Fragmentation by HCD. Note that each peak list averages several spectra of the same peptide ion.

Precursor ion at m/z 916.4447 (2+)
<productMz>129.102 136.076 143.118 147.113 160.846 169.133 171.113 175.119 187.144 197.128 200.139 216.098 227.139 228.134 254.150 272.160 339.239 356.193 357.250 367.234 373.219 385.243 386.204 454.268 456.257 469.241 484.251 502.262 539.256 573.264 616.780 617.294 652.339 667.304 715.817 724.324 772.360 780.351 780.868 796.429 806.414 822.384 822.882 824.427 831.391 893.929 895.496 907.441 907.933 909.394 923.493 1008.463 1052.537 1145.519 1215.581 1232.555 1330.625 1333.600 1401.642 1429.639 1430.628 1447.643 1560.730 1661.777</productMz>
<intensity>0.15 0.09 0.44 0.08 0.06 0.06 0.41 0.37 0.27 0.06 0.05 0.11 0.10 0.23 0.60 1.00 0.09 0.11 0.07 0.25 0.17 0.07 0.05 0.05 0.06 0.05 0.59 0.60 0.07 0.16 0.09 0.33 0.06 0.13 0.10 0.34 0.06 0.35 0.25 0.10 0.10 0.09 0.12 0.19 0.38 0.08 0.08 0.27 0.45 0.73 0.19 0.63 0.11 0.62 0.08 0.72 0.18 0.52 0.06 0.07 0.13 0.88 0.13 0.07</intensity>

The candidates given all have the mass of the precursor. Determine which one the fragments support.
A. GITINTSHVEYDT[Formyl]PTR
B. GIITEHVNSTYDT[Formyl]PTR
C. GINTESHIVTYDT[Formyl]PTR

Pick A, GITINTSHVEYDT[Formyl]PTR. The b and y ions that match come to 26 for A, 14 for B and 12 for C.

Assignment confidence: 98%
Matched peaks: 136.08 = imm(Y), 143.12 = a2, 171.11 = b2, 175.12 = y1, 200.14 = internal IN-CO, 216.10 = internal NT, 228.13 = internal IN, 254.15 = b3-H2O, 272.16 = b3, 356.19 = y3-NH3, 357.25 = a4, 367.23 = b4-H2O, 373.22 = y3, 385.24 = b4, 484.25 = y4-H2O, 502.26 = y4, 573.26 = y9++, 616.78 = y10++, 617.29 = y5, 667.30 = y11++, 715.82 = y12-NH3++, 724.32 = y12++, 772.36 = y13-NH3++, 780.35 = y6, 780.87 = y13++, 796.43 = a8, 806.41 = b8-H2O, 822.38 = y14-H2O++, 822.88 = y14-NH3++, 824.43 = b8, 831.39 = y14++, 895.50 = a9, 907.44 = parent-H2O++, 907.93 = parent-NH3++, 909.39 = y7, 923.49 = b9, 1008.46 = y8, 1052.54 = b10, 1145.52 = y9, 1232.56 = y10, 1330.63 = b12, 1333.60 = y11, 1429.64 = y12-H2O, 1430.63 = y12-NH3, 1447.64 = y12, 1560.73 = y13, 1661.78 = y14